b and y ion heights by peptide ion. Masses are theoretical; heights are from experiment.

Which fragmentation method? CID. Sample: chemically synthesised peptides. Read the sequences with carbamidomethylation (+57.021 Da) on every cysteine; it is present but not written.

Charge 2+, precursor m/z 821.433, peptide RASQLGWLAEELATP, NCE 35
(288.155,1) (y3)
(315.178,1) (b3)
(400.214,1) (b7++)
(443.236,1) (b4)
(456.756,1) (b8++)
(530.282,1) (y5)
(556.320,1) (b5)
(613.342,1) (b6)
(621.317,5) (b11++)
(659.325,1) (y6)
(677.859,5) (b12++)
(713.378,19) (b13++)
(730.362,1) (y7)
(763.902,100) (b14++)
(799.421,7) (b7)
(843.446,1) (y8)
(912.505,2) (b8)
(983.542,2) (b9)
(1029.525,1) (y9)
(1086.547,1) (y10)
(1112.585,2) (b10)
(1199.631,1) (y11)
(1241.627,3) (b11)
(1327.689,1) (y12)
(1354.711,2) (b12)
(1414.721,1) (y13)
(1425.749,8) (b13)
(1526.796,1) (b14)

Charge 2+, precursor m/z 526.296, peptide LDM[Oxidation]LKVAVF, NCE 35
(166.086,38) (y1)
(229.118,8) (b2)
(265.155,29) (y2)
(282.181,1) (y5++)
(309.170,1) (b5++)
(336.192,3) (y3)
(338.723,1) (y6++)
(358.704,3) (b6++)
(376.154,12) (b3)
(394.223,8) (b7++)
(412.241,17) (y7++)
(435.260,10) (y4)
(443.757,73) (b8++)
(469.754,6) (y8++)
(489.238,17) (b4)
(563.355,20) (y5)
(617.333,7) (b5)
(676.439,17) (y6)
(716.401,12) (b6)
(787.438,46) (b7)
(823.475,18) (y7)
(886.507,100) (b8)
(938.502,4) (y8)

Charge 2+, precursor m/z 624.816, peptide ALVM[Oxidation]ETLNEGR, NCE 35
(175.119,1) (y1)
(185.128,3) (b2)
(232.140,9) (y2)
(284.197,7) (b3)
(294.659,1) (y5++)
(345.182,1) (y6++)
(361.183,11) (y3)
(431.232,9) (b4)
(475.226,35) (y4)
(483.221,17) (y8++)
(532.756,100) (y9++)
(560.275,12) (b5)
(588.310,18) (y5)
(589.298,9) (y10++)
(661.323,8) (b6)
(689.358,29) (y6)
(774.407,12) (b7)
(818.400,30) (y7)
(888.450,5) (b8)
(965.436,43) (y8)
(1017.492,9) (b9)
(1064.504,10) (y9)
(1074.514,2) (b10)
(1177.588,1) (y10)

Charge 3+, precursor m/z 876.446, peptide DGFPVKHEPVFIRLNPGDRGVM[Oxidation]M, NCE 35
(297.094,1) (y2)
(305.146,1) (y5++)
(320.124,1) (b3)
(391.170,1) (y7++)
(391.203,1) (b7++)
(396.162,1) (y3)
(417.177,2) (b4)
(439.697,1) (y8++)
(453.184,1) (y4)
(504.251,1) (b9++)
(516.245,2) (b5)
(553.260,1) (y10++)
(553.785,1) (b10++)
(609.285,12) (y5)
(627.319,1) (b11++)
(631.311,2) (y11++)
(644.340,1) (b6)
(683.861,3) (b12++)
(687.853,2) (y12++)
(724.312,1) (y6)
(761.387,11) (y13++)
(761.912,11) (b13++)
(781.333,2) (y7)
(781.399,2) (b7)
(810.921,4) (y14++)
(818.454,6) (b14++)
(859.447,43) (y15++)
(878.386,1) (y8)
(910.442,8) (b8)
(923.969,24) (y16++)
(924.002,24) (b16++)
(952.513,3) (b17++)
(992.498,100) (y17++)
(1010.026,22) (b18++)
(1056.546,22) (y18++)
(1088.077,1) (b19++)
(1106.080,6) (y19++)
(1106.563,8) (b10)
(1116.587,1) (b20++)
(1154.606,21) (y20++)
(1239.639,1) (b22++)
(1253.631,1) (b11)
(1256.651,1) (y22++)
(1261.614,1) (y11)
(1366.715,1) (b12)
(1374.698,1) (y12)
(1521.766,1) (y13)
(1522.817,1) (b13)
(1620.835,1) (y14)
(1717.888,1) (y15)
(1846.930,1) (y16)
(1846.996,1) (b16)
(1983.989,1) (y17)

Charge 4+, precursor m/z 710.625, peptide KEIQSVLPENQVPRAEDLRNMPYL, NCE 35
(250.147,1) (b4++)
(258.145,1) (b2)
(293.663,1) (b5++)
(295.165,1) (y2)
(343.198,2) (b6++)
(371.229,1) (b3)
(392.218,10) (y3)
(397.205,1) (y6++)
(399.740,4) (b7++)
(448.266,1) (b8++)
(453.747,1) (y7++)
(459.903,1) (y11+++)
(492.254,1) (y12+++)
(499.287,1) (b4)
(511.260,1) (y8++)
(523.258,1) (y4)
(525.277,1) (y13+++)
(540.302,1) (b14+++)
(569.809,3) (b10++)
(586.320,2) (b5)
(605.977,4) (y15+++)
(606.995,1) (b16+++)
(611.300,1) (y10++)
(633.838,4) (b11++)
(637.301,4) (y5)
(683.372,10) (b12++)
(685.388,20) (b6)
(689.351,2) (y11++)
(731.899,1) (b13++)
(735.066,3) (b19+++)
(737.877,21) (y12++)
(752.060,1) (y19+++)
(773.080,3) (b20+++)
(781.070,4) (y20+++)
(787.411,11) (y13++)
(793.403,1) (y6)
(798.472,35) (b7)
(816.760,1) (b21+++)
(823.757,1) (y21+++)
(845.468,1) (b15++)
(851.441,6) (y14++)
(861.451,2) (y22+++)
(895.525,1) (b8)
(903.466,100) (b23+++)
(904.466,98) (y23+++)
(906.487,2) (y7)
(908.462,11) (y15++)
(967.503,2) (b17++)
(972.983,4) (y16++)
(1021.510,64) (y17++)
(1021.514,64) (y8)
(1024.567,2) (b9)
(1078.052,4) (y18++)
(1102.095,1) (b19++)
(1127.586,1) (y19++)
(1138.610,1) (b10)
(1150.556,1) (y9)
(1221.593,1) (y10)
(1224.637,1) (b21++)
(1266.669,1) (b11)
(1273.163,1) (b22++)
(1291.673,1) (y22++)
(1365.737,1) (b12)

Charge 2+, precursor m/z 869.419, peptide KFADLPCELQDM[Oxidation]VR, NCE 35
(274.187,1) (y2)
(276.171,1) (b2)
(347.208,4) (b3)
(421.223,6) (y3)
(462.235,16) (b4)
(481.226,1) (b8++)
(533.736,1) (y8++)
(536.250,3) (y4)
(575.319,24) (b5)
(582.263,7) (y9++)
(638.805,3) (y10++)
(659.311,1) (b11++)
(664.308,6) (y5)
(672.372,1) (b6)
(696.318,1) (y11++)
(731.837,1) (y12++)
(777.392,8) (y6)
(782.363,1) (b13++)
(805.371,5) (y13++)
(832.402,2) (b7)
(906.435,4) (y7)
(961.445,4) (b8)
(1066.466,5) (y8)
(1074.529,4) (b9)
(1163.518,100) (y9)
(1202.587,3) (b10)
(1276.602,29) (y10)
(1317.614,10) (b11)
(1391.629,7) (y11)
(1462.667,8) (y12)
(1464.650,1) (b12)
(1563.718,2) (b13)
(1609.735,3) (y13)